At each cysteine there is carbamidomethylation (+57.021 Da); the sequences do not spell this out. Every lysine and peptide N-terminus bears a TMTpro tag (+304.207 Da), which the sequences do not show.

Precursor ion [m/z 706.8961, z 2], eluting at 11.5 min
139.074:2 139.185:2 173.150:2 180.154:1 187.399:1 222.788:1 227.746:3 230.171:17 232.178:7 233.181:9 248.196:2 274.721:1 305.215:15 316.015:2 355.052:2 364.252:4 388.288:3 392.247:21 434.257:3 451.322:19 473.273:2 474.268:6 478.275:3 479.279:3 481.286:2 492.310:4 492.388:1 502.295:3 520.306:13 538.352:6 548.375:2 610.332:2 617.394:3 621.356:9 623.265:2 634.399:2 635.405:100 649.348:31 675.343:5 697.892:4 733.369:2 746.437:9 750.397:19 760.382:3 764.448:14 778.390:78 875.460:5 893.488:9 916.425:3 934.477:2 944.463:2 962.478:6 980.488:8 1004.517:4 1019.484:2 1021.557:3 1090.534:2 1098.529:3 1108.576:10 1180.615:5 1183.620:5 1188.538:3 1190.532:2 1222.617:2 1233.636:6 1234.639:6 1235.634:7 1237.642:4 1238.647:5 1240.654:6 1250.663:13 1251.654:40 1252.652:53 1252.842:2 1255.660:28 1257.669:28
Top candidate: SQEEPSK (prob. 99%)
Matched intensity: 53%
From protein: Integrator complex subunit 10 (INTS10, Q9NVR2)
Location: 533-539
Protein's organism: Homo sapiens
Matched peaks: {"451.32": "y1", "538.35": "y2", "635.41": "y3", "764.45": "y4", "893.49": "y5", "1021.56": "y6", "392.25": "b1", "520.31": "b2", "649.35": "b3", "778.39": "b4", "962.48": "b6", "617.39": "y3-H2O", "746.44": "y4-H2O", "1004.52": "y6-NH3", "502.30": "b2-H2O", "760.38": "b4-H2O", "944.46": "b6-H2O", "364.25": "a1", "492.31": "a2", "621.36": "a3", "750.40": "a4", "934.48": "a6", "697.89": "precursor-H2O++", "305.22": "intact tag"}

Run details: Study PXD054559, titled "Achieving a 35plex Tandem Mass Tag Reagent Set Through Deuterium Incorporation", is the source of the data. The biological source of the sample is Homo sapiens. The sample: material: cells. The digest was prepared with trypsin. Frag. method: HCD.